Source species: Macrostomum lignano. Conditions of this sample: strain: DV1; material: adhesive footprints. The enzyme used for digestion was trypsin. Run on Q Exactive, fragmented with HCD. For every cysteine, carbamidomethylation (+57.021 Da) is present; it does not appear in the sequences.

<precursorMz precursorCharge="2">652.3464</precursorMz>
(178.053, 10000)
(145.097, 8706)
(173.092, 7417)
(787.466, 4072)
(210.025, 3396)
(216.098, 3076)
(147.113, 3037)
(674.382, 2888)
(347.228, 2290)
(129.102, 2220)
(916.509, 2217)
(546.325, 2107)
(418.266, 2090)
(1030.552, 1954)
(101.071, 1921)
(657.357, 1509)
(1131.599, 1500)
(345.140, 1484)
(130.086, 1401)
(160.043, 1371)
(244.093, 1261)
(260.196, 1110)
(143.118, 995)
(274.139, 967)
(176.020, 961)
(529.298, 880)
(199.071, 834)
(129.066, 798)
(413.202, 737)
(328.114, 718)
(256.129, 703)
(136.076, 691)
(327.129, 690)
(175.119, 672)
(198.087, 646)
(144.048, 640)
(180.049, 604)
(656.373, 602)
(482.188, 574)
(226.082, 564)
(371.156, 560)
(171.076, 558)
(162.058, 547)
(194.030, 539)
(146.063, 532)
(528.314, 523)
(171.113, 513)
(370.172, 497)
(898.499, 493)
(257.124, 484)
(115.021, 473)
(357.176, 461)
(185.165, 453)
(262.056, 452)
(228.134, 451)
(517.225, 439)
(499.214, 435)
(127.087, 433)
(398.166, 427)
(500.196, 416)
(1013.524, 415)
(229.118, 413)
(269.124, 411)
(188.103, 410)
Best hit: TATNELQQASLK - 0.99
Modified residues: none; Elemental formula: C54H94N16O21; Monoisotopic mass: 1302.6779 Da; Precursor error: +0.2 ppm; Explained intensity: 68%; Cleavages seen: 10 of 11; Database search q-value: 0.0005; Residues whose order the peaks leave open: T1-A2
Marked peaks: 101.071 = Q immonium, 129.102 = y1-H2O, 130.086 = y1-NH3, 145.097 = a2, 147.113 = y1, 173.092 = b2, 188.103 = int(TN-CO), 198.087 = int(TN-H2O), 216.098 = int(TN), 226.082 = int(NE-H2O), 244.093 = int(NE), 256.129 = b3-H2O, 257.124 = int(QQ), 260.196 = y2, 274.139 = b3, 327.129 = int(TNE-H2O), 345.140 = int(TNE), 347.228 = y3, 357.176 = int(NEL), 370.172 = b4-H2O, 371.156 = b4-NH3, 418.266 = y4, 499.214 = b5-H2O, 500.196 = b5-NH3, 517.225 = b5, 528.314 = y5-H2O, 529.298 = y5-NH3, 546.325 = y5, 656.373 = y6-H2O, 657.357 = y6-NH3, 674.382 = y6, 787.466 = y7, 898.499 = y8-H2O, 916.509 = y8, 1013.524 = y9-NH3, 1030.552 = y9, 1131.599 = y10